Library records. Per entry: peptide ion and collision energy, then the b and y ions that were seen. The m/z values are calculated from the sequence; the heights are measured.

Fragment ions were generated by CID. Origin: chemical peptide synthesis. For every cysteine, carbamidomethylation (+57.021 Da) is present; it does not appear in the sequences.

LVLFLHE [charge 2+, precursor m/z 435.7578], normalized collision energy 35
213.160 / 39 [b2];
285.119 / 2 [y2];
326.244 / 7 [b3];
329.682 / 4 [y5²⁺];
398.203 / 4 [y3];
473.312 / 3 [b4];
545.272 / 14 [y4];
658.356 / 100 [y5];
723.455 / 2 [b6];
757.424 / 2 [y6]

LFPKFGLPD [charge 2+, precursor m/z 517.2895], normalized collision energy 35
231.098 / 6 [y2];
261.160 / 29 [b2];
387.213 / 64 [y7²⁺];
450.771 / 5 [b8²⁺];
460.747 / 3 [y8²⁺];
486.307 / 2 [b4];
773.419 / 100 [y7];
803.481 / 9 [b7]

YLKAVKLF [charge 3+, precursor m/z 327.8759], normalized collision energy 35
166.086 / 12 [y1];
203.128 / 1 [b3²⁺];
238.647 / 2 [b4²⁺];
253.670 / 4 [y4²⁺];
277.155 / 7 [b2];
279.170 / 4 [y2];
288.181 / 4 [b5²⁺];
289.189 / 6 [y5²⁺];
352.229 / 2 [b6²⁺];
353.237 / 29 [y6²⁺];
405.250 / 1 [b3];
407.265 / 26 [y3];
408.771 / 17 [b7²⁺];
409.779 / 100 [y7²⁺];
476.287 / 2 [b4];
506.334 / 7 [y4];
577.371 / 11 [y5]

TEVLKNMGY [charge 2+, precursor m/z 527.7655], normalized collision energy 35
182.081 / 9 [y1];
231.098 / 62 [b2];
239.103 / 10 [y2];
330.166 / 32 [b3];
370.143 / 2 [y3];
412.720 / 8 [y7²⁺];
437.229 / 4 [b8²⁺];
443.250 / 14 [b4];
484.186 / 4 [y4];
571.345 / 2 [b5];
612.281 / 37 [y5];
685.388 / 3 [b6];
725.365 / 57 [y6];
816.428 / 15 [b7];
824.433 / 100 [y7];
873.450 / 18 [b8]

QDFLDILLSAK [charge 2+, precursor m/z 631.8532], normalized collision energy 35
218.150 / 9 [y2];
244.093 / 34 [b2];
266.179 / 6 [y5²⁺];
305.182 / 86 [y3];
322.721 / 9 [y6²⁺];
380.234 / 6 [y7²⁺];
391.161 / 20 [b3];
418.266 / 100 [y4];
436.776 / 9 [y8²⁺];
504.245 / 37 [b4];
510.310 / 34 [y9²⁺];
531.350 / 54 [y5];
567.824 / 17 [y10²⁺];
619.272 / 43 [b5];
644.434 / 57 [y6];
732.356 / 11 [b6];
759.461 / 71 [y7];
845.440 / 40 [b7];
872.545 / 40 [y8];
958.524 / 34 [b8];
1019.614 / 66 [y9];
1045.556 / 6 [b9];
1116.594 / 14 [b10];
1134.641 / 11 [y10]

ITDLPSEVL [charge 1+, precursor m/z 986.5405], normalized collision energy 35
330.166 / 1 [b3];
443.250 / 2 [b4];
540.303 / 2 [b5];
544.298 / 70 [y5];
627.335 / 4 [b6];
657.382 / 8 [y6];
756.377 / 25 [b7];
772.409 / 2 [y7];
855.446 / 100 [b8]